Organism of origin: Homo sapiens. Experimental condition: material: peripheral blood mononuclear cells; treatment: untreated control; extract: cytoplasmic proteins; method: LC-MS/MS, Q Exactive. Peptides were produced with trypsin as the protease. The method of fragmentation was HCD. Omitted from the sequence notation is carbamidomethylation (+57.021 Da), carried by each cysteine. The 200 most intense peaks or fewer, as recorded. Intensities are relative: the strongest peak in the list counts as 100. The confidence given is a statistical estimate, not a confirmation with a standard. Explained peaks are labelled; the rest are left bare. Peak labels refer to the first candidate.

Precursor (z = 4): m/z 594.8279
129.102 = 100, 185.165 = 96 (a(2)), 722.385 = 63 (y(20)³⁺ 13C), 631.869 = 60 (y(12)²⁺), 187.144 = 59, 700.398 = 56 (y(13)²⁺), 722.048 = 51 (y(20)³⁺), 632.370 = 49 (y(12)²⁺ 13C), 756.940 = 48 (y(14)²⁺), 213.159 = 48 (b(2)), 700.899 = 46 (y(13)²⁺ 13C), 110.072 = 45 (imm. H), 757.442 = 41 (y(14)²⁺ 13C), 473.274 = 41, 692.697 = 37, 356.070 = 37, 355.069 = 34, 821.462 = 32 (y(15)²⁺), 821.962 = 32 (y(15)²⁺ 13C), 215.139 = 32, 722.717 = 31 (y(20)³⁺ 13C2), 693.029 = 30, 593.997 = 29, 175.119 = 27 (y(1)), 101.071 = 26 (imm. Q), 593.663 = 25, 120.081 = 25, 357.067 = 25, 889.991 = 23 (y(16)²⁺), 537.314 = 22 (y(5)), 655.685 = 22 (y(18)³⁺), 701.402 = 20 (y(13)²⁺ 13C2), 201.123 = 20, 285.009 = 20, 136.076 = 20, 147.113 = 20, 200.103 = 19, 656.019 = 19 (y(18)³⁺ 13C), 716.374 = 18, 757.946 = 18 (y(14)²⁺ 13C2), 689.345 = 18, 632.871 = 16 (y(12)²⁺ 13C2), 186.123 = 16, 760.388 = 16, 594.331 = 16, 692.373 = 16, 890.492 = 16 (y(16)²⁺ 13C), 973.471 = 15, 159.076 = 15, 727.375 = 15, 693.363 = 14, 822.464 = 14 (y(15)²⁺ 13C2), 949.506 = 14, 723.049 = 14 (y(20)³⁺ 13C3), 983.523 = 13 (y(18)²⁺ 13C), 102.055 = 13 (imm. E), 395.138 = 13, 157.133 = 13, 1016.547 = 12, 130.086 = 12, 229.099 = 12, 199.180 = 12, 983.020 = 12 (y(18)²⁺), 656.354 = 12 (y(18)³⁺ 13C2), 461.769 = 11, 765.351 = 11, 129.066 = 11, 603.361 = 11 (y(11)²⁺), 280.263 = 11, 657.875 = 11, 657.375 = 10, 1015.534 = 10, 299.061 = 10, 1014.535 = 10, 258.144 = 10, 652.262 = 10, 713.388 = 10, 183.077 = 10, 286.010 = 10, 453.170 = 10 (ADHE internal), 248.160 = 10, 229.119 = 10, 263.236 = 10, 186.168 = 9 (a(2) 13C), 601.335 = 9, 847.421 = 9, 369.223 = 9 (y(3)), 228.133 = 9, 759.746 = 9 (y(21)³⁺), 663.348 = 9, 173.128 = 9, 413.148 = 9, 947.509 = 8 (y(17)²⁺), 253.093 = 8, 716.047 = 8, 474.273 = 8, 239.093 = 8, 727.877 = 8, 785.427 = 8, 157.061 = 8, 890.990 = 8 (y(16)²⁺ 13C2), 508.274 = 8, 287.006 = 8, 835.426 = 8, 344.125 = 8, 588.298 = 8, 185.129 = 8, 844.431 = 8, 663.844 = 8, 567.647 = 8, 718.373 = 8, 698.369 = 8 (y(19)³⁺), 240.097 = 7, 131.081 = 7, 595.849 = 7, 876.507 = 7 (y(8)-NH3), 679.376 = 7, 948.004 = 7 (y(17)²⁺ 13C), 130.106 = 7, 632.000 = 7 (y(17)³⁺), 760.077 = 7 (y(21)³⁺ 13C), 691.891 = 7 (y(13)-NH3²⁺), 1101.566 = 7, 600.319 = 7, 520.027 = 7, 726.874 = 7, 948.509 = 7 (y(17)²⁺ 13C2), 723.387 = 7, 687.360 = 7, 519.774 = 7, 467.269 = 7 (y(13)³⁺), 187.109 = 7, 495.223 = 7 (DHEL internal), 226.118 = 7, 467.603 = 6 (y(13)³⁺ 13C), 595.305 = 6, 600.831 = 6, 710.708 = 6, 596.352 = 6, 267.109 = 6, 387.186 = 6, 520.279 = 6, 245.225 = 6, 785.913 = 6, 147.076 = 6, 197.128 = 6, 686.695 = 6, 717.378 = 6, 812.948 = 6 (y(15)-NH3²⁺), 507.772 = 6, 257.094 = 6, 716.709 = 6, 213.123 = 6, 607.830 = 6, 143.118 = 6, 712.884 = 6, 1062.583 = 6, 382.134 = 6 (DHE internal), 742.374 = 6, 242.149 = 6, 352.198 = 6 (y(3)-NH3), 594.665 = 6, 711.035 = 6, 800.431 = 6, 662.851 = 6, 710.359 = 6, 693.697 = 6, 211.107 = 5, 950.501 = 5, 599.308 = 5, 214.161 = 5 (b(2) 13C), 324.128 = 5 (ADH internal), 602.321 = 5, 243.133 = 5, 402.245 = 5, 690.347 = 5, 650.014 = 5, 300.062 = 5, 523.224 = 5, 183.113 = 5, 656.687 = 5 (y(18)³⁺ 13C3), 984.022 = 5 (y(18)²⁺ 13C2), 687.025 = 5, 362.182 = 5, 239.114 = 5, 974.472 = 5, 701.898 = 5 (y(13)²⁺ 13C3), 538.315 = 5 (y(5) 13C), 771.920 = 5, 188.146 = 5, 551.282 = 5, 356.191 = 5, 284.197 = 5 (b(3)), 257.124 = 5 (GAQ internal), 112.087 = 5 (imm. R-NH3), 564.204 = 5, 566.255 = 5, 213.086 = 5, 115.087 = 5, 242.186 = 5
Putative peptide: VLAQADHELHGAQLSLRPAPPR 0.99
Formula: C104H170N34O30 | Monoisotopic mass: 2375.2822 Da | Cleavages seen: 14 of 21 | Taxon: Homo sapiens